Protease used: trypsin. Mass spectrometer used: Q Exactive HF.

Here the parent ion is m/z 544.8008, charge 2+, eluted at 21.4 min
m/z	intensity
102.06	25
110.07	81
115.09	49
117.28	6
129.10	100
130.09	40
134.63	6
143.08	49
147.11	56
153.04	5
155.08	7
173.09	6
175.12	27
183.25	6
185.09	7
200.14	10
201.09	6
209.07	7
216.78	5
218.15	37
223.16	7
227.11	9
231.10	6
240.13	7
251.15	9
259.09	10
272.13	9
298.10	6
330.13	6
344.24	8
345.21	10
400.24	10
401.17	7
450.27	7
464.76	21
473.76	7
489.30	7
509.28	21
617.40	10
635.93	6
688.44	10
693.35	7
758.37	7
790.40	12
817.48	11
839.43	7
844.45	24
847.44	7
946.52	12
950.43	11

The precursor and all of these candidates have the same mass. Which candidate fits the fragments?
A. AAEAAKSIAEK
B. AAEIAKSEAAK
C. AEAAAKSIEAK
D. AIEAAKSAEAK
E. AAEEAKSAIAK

E, peptide AAEEAKSAIAK. The counts of b and y ions that match are 7 for A, 8 for B, 6 for C, 3 for D and 13 for E.

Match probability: 99%
Ion assignments: y1 +K 147.11, y2 +A 218.15, y5 +SAI 489.30, y6 +K 617.40, y7 +A 688.44, y8 +E 817.48, y9 +E 946.52, y9²⁺ 473.76, y10²⁺ +A 509.28, b2 +AA 143.08, b3 +E 272.13, b4 +E 401.17, b8 758.37, y1-H2O 129.10, y1-NH3 130.09, y2-H2O 200.14, y8-H2O²⁺ 400.24, y9-H2O²⁺ 464.76, a2 115.09, int. AE-CO 173.09, int. AE 201.09, int. EE-CO 231.10, int. EE 259.09, int. AEE 330.13, E immonium 102.06